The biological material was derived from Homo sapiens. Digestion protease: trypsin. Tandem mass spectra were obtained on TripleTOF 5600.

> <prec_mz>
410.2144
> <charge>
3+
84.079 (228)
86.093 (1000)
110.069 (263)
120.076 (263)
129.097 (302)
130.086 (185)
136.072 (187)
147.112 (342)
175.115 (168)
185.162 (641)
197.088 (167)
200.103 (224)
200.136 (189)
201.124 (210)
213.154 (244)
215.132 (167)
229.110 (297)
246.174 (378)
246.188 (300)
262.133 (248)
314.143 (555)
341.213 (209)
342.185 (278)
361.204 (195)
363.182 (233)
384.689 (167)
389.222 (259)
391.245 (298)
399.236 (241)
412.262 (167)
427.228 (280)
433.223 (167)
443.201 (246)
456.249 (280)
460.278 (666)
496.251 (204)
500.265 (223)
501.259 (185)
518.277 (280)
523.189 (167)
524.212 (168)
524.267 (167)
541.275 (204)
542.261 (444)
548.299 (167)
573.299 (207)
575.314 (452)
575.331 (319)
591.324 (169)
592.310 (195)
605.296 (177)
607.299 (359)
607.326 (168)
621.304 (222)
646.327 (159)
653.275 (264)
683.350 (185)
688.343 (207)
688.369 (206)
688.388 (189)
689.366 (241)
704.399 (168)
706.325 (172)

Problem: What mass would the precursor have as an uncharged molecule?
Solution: Evaluating 3 × (m/z − 1.00728) gives 1227.621 Da.

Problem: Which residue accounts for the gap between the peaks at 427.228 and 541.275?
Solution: Observed 114.047, residue mass 114.043, matched to asparagine (N).

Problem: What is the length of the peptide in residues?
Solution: It contains 11 residues.

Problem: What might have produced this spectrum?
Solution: AQNLNPMVDVK (0.99)

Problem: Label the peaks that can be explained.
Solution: 130.086 (y1-NH3), 147.112 (y1), 200.103 (b2), 314.143 (b3), 361.204 (y3), 399.236 (a4), 427.228 (b4), 460.278 (y4), 541.275 (b5), 542.261 (internal PMVDV), 573.299 (y5-H2O), 591.324 (y5), 621.304 (b6-NH3), 688.369 (y6)

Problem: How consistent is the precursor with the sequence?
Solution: Calculated m/z 410.2167 implies an error of -5.5 ppm.

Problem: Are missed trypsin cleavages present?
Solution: No site was missed.

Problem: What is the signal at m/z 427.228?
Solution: m/z 427.228 is identified as b4, representing the first 4 residues (AQNL), charge 1+.